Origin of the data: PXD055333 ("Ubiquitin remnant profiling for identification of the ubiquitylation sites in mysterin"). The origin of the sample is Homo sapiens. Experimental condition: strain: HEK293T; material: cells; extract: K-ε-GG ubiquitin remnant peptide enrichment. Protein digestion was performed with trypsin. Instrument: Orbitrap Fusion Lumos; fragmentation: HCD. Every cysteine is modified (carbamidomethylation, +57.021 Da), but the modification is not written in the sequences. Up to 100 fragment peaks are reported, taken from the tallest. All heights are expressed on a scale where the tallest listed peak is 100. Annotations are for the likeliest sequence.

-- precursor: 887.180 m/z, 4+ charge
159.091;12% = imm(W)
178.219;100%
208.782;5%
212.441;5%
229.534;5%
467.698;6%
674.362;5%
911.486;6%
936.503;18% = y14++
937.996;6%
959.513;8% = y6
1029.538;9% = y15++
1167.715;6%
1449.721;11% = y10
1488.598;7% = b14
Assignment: TVHADLSNYDEDGAWPVLLDEFVEWQK(+114.04)VR
P(correct): 0.60
Lower-ranked matches: n/a